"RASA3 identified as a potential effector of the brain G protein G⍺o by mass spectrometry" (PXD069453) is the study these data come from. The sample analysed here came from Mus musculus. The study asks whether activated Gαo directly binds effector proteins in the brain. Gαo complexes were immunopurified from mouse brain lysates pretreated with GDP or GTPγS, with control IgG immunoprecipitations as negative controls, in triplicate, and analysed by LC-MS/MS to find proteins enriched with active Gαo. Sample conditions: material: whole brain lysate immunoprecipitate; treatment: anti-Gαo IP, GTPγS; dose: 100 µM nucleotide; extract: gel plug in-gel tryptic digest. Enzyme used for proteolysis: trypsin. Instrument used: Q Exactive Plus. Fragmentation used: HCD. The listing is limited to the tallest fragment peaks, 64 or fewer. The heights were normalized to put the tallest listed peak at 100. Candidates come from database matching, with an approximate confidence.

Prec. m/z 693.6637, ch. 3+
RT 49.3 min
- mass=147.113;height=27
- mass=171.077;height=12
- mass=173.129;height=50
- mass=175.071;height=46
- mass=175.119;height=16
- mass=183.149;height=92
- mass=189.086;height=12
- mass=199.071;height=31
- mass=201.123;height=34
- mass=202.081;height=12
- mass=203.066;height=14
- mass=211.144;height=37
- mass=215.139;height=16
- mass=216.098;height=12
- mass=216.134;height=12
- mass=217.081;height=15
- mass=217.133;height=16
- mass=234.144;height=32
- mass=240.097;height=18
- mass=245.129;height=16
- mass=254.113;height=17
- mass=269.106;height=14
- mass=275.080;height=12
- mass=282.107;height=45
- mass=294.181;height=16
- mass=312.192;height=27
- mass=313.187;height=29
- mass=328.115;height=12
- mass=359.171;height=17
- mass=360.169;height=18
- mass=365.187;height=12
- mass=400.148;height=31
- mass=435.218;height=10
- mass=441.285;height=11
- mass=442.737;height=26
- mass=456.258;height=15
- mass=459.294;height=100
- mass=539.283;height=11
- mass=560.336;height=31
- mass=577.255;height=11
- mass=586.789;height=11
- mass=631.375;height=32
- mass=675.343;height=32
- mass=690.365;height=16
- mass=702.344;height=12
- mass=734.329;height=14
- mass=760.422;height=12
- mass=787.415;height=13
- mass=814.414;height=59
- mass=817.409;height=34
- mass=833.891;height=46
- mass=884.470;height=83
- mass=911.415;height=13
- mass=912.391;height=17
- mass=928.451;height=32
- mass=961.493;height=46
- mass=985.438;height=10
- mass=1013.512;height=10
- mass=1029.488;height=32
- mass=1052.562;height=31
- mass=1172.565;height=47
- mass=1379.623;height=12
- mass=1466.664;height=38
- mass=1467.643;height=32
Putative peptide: DSPITVSDSSESNEATPSKK - 0.98
Modified residues: none
Elemental formula: C84H139N23O38
Precursor error: +2.0 ppm
Bonds covered: 10 of 19
Protein match: NACHT and WD repeat domain-containing protein 2 (Nwd2, Q6P5U7)
Taxon: Mus musculus
Ions assigned:
| m/z | ion |
|---|---|
| 147.11 | y1 |
| 175.07 | a2 |
| 203.07 | b2 |
| 282.11 | b3-H2O |
| 294.18 | int. PIT-H2O |
| 312.19 | int. PIT |
| 313.19 | int. PSK |
| 441.29 | y4-H2O |
| 459.29 | y4 |
| 560.34 | y5 |
| 631.38 | y6 |
| 760.42 | y7 |
| 833.89 | y16^2 |
| 961.49 | y9 |
| 1379.62 | y13 |
| 1466.66 | y14 |